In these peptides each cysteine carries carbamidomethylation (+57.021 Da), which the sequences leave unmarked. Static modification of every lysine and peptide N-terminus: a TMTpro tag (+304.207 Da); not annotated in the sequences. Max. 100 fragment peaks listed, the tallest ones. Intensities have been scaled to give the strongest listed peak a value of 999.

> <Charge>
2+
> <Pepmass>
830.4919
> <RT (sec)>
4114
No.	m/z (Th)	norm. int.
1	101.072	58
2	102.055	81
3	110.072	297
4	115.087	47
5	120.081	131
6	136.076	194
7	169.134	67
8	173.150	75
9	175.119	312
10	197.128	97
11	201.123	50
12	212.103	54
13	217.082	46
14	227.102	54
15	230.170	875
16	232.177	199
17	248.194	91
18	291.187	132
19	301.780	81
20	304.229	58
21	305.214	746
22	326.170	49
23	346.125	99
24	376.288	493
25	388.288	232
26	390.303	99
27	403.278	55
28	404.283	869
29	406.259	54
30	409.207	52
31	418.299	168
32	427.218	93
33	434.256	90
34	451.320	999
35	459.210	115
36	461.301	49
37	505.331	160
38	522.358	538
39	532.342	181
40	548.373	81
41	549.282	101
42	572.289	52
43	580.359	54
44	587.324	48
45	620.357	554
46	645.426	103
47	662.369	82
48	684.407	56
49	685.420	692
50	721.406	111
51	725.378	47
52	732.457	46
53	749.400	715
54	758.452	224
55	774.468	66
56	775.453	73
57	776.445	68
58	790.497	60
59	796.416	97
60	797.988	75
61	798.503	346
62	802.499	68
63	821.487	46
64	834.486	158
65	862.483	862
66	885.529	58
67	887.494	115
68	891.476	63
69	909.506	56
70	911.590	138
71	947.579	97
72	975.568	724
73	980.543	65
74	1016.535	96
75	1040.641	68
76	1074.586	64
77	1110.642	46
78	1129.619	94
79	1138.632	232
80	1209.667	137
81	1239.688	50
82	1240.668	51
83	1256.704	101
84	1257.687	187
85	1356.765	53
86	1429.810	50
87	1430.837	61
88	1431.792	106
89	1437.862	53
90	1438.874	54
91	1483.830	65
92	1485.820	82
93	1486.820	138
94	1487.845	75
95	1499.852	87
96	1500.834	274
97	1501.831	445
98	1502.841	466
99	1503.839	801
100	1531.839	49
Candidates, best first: {"VTDELIYAK": 0.99}
Calculated mass: 1658.9740 Da
Mass error: -2.9 ppm
Intensity explained: 51%
Backbone bonds with an ion: 8 of 8
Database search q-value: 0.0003
Order taken from the database: none
Fragment ions: [(451.320, "y1"), (522.358, "y2"), (685.420, "y3"), (798.503, "y4"), (911.590, "y5"), (1256.704, "y8"), (404.283, "b1"), (505.331, "b2"), (620.357, "b3"), (749.400, "b4"), (862.483, "b5"), (975.568, "b6"), (1138.632, "b7"), (1209.667, "b8"), (1239.688, "y8-17"), (376.288, "a1"), (721.406, "a4"), (834.486, "a5"), (947.579, "a6"), (1110.642, "a7"), (821.487, "p-18(2+)"), (217.082, "internal TD"), (346.125, "internal TDE"), (459.210, "internal TDEL"), (102.055, "E immonium"), (136.076, "Y immonium"), (305.214, "whole tag")]

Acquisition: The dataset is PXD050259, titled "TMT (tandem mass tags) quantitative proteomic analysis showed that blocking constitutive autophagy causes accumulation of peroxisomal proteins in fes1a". This sample is of Arabidopsis thaliana origin. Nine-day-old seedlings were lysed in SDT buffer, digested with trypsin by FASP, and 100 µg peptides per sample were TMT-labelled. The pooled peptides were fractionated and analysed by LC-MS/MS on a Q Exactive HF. The sample: material: seedlings; medium: MS solid medium. Digest: trypsin. Measured on Q Exactive HF (HCD).